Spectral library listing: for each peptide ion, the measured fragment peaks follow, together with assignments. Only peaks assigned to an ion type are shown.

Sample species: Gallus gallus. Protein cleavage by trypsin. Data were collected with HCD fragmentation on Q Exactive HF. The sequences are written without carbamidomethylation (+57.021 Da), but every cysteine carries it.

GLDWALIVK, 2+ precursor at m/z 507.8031
129.10	21 (y1-H2O)
130.09	12 (y1-NH3)
143.12	100 (a2)
147.11	19 (y1)
159.09	19 (imm W)
171.11	19 (b2)
246.18	8 (y2)
286.14	4 (b3)
298.21	7 (ALI internal)
359.27	6 (y3)
371.21	4 (WAL internal)
373.15	17 (DWA internal)
472.35	4 (y4)
486.23	9 (LDWA internal)
543.39	7 (y5)
729.47	5 (y6)
844.49	8 (y7)
Match confidence: confident, 99%

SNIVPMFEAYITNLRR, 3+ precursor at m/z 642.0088
120.08	18 (imm F)
136.08	9 (imm Y)
169.13	3 (VP-CO internal)
174.09	5 (a2)
175.12	18 (y1)
185.06	8 (b2-NH3)
185.16	4 (IV-CO internal)
187.14	2 (IT-CO internal)
197.13	3 (VP internal)
200.14	3 (NI-CO internal)
201.11	11 (PM-CO internal)
202.08	100 (b2)
213.16	2 (IV internal)
215.14	2 (IT internal)
228.13	3 (NI internal)
229.10	12 (PM internal)
277.12	2 (FE internal)
287.17	6 (a3)
298.14	2 (b3-NH3)
315.17	35 (b3)
348.15	2 (FEA internal)
376.17	4 (PMF internal)
414.24	2 (b4)
505.21	3 (PMFE internal)
576.25	3 (PMFEA internal)
659.40	2 (y5)
755.45	3 (y6-NH3)
755.90	14 (y12^2)
772.48	2 (y6)
805.43	2 (y13^2)
918.52	4 (y7-NH3)
935.55	2 (y7)
989.55	3 (y8-NH3)
1006.58	2 (y8)
1118.60	2 (y9-NH3)
1265.66	4 (y10-NH3)
1282.68	2 (y10)
1396.71	2 (y11-NH3)
1397.71	2 (y11-NH3 M+1)
Match confidence: confident, 99%

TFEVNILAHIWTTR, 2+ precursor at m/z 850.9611
120.08	49 (imm F)
159.09	14 (imm W)
175.12	27 (y1)
200.14	10 (NI-CO internal)
201.12	16 (EV-CO internal)
214.12	10 (VN internal)
221.13	97 (a2)
228.13	18 (NI internal)
229.12	8 (EV internal)
249.12	69 (b2)
277.12	11 (FE internal)
322.19	7 (LAH internal)
341.22	6 (NIL internal)
343.16	11 (EVN internal)
377.22	11 (y3)
378.17	60 (b3)
477.23	11 (b4)
563.29	32 (y4)
573.27	6 (b5-H2O)
574.25	7 (b5-NH3)
591.28	14 (b5)
676.38	26 (y5)
704.36	13 (b6)
813.44	51 (y6)
884.48	78 (y7)
997.56	100 (y8)
1007.54	10 (b9-H2O)
1025.55	6 (b9)
1110.64	34 (y9)
1207.66	6 (y10-NH3)
1224.69	72 (y10)
1323.76	26 (y11)
1452.80	18 (y12)
Match confidence: confident, 99%

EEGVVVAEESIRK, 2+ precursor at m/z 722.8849
129.10	53 (y1-H2O)
130.09	3 (y1-NH3)
147.11	7 (y1)
157.10	8 (GV internal)
171.15	14 (VV-CO internal)
187.07	6 (EG internal)
199.14	8 (VV internal)
201.12	3 (SI internal)
231.10	26 (a2)
241.08	41 (b2-H2O)
256.17	13 (GVV internal)
259.09	24 (b2)
268.13	3 (EGV-H2O internal)
286.14	10 (EGV internal)
298.10	30 (b3-H2O)
303.22	9 (y2)
316.11	56 (b3)
385.21	8 (EGVV internal)
387.19	35 (a4)
397.17	48 (b4-H2O)
415.18	40 (b4)
416.30	4 (y3)
486.25	11 (a5)
496.24	17 (b5-H2O)
503.33	15 (y4)
514.25	18 (b5)
632.37	20 (y5)
761.42	30 (y6)
814.44	3 (y7-H2O)
832.45	100 (y7)
914.50	4 (y8-NH3)
931.52	98 (y8)
1013.57	3 (y9-NH3)
1030.59	90 (y9)
1129.65	3 (y10)
1186.68	18 (y11)
Match confidence: confident, 99%

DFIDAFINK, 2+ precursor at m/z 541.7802
120.08	54 (imm F)
129.10	17 (y1-H2O)
130.09	5 (y1-NH3)
147.11	10 (y1)
187.07	4 (DA internal)
191.12	2 (AF-CO internal)
201.12	5 (ID-CO internal)
219.11	3 (AF internal)
228.13	3 (IN internal)
229.12	5 (ID internal)
235.11	100 (a2)
243.15	3 (y2-H2O)
244.13	6 (y2-NH3)
245.09	2 (b2-H2O)
261.16	30 (y2)
263.10	22 (b2)
300.16	9 (IDA internal)
334.14	17 (DAF internal)
357.22	2 (y3-NH3)
374.24	10 (y3)
376.19	3 (b3)
447.22	9 (FIDA internal)
521.31	6 (y4)
592.35	10 (y5)
707.37	20 (y6)
820.46	11 (y7)
Match confidence: confident, 99%

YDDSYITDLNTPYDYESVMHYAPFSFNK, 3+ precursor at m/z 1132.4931
120.08	7 (imm F)
129.10	16 (y1-H2O)
136.08	100 (imm Y)
147.11	7 (y1)
203.07	7 (DS internal)
216.10	11 (NT internal)
217.08	7 (TD internal)
228.13	6 (LN internal)
244.13	5 (y2-NH3)
249.16	8 (YI-CO internal)
251.10	19 (a2)
261.16	18 (y2)
277.16	6 (YI internal)
279.10	19 (b2)
300.08	11 (DDS-H2O internal)
312.16	5 (ITD-H2O internal)
318.09	11 (DDS internal)
330.17	12 (ITD internal)
366.13	9 (a3)
376.15	15 (PYD internal)
394.13	24 (b3)
408.23	10 (y3)
444.21	9 (TDLN internal)
453.16	7 (a4)
463.15	35 (b4-H2O)
481.16	28 (b4)
495.26	15 (y4)
616.23	20 (a5)
626.21	13 (b5-H2O)
644.22	17 (b5)
668.26	8 (PYDYE internal)
722.36	7 (y6-NH3)
729.31	5 (a6)
739.38	58 (y6)
757.30	5 (b6)
810.42	27 (y7)
973.49	16 (y8)
1047.98	24 (y17^2)
1098.50	7 (y18^2)
1110.54	15 (y9)
1241.58	13 (y10)
1427.68	8 (y12)
2094.95	5 (y17)
Match confidence: confident, 99%